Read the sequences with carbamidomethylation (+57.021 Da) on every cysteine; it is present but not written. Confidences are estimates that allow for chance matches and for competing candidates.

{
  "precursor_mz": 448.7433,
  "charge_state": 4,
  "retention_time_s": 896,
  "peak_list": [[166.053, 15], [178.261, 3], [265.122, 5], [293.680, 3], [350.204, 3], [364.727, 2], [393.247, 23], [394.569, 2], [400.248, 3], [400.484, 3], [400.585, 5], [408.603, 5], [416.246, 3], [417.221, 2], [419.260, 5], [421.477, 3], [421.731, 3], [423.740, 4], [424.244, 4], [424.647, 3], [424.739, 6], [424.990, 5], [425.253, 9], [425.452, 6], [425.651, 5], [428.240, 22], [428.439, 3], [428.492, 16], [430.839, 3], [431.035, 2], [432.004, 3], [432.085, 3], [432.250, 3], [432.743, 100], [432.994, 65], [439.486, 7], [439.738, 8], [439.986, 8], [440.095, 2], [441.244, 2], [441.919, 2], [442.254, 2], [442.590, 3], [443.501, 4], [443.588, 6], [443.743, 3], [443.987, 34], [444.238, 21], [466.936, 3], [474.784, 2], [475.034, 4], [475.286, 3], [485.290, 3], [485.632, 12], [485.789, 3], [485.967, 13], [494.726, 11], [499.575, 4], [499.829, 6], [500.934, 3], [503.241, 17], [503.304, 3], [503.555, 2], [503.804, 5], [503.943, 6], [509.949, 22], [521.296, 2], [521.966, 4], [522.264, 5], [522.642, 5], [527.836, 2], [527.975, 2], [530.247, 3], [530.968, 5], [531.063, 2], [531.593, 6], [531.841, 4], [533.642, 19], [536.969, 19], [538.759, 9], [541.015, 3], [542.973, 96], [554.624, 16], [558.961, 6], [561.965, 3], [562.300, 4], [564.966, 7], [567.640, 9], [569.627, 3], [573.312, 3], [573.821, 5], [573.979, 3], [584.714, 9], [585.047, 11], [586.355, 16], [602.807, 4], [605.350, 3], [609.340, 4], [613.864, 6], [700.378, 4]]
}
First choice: VKKVEDAAKAKTEEVM[Oxidation] (low)
Observed mass: 1790.944 Da
Labelled peaks: 166.053 [y_1], 265.122 [y_2], 522.264 [y_14^3], 564.966 [y_15^3], 350.204 [b_6^2], 485.290 [b_9^2], 466.936 [b_13^3], 509.949 [b_14^3], 542.973 [b_15^3], 432.743 [p-64^4], 444.238 [p-18^4], 432.994 [p-64^4 13C], 485.789 [b_9^2 13C]

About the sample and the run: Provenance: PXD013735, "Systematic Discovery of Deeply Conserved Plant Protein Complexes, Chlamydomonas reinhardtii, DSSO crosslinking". organism=Chlamydomonas reinhardtii. Experimental condition: run type: fraction series; strain: UTEX 90; material: whole-cell native extract; treatment: DSSO crosslinking (0.5 mM, 1 hour); extract: size exclusion chromatography fraction of native extract; fraction: SEC fraction 16. The peptides result from digestion with chymotrypsin. Instrument used: Orbitrap Fusion Lumos. Fragmentation used: CID.